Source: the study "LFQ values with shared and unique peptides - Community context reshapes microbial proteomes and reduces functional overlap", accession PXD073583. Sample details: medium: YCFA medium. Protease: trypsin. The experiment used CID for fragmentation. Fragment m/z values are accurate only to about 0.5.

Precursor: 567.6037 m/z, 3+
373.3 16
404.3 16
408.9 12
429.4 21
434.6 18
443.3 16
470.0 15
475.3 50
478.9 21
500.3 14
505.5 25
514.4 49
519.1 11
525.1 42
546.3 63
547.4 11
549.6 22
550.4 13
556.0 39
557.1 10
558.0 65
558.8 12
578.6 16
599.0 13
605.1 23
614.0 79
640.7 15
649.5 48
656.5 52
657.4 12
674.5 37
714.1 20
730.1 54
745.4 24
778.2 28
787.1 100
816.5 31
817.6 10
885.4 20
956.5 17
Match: GANFDGHSVAAQAAEQK
Match confidence: secure, 99%
Chemical formula: C71H109N23O26 | Monoisotopic mass: 1699.7914 Da | Precursor mass error: -1.3 ppm | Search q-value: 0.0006 | Protein's organism: Butyrivibrio fibrisolvens | Measured neutral mass: 1699.789 Da
Peaks accounted for: 373.3 -> y7²⁺ or b4-NH3 | 404.3 -> y3 | 408.9 -> y8²⁺ | 443.3 -> b9²⁺ | 475.3 -> y4 | 478.9 -> b10²⁺ | 505.5 -> b11-H2O²⁺ | 514.4 -> b11²⁺ | 525.1 -> y15³⁺ | 546.3 -> y5 | 547.4 -> y5 isotope | 578.6 -> b12²⁺ | 599.0 -> y12²⁺ | 605.1 -> b13-H2O²⁺ | 614.0 -> b13²⁺ | 649.5 -> b14²⁺ | 656.5 -> y13²⁺ | 674.5 -> y6 | 714.1 -> b15²⁺ | 730.1 -> y14²⁺ | 745.4 -> y7 | 778.2 -> b16²⁺ or y15-H2O²⁺ | 787.1 -> y15²⁺ | 816.5 -> y8 | 817.6 -> y8 isotope | 885.4 -> b9 | 956.5 -> b10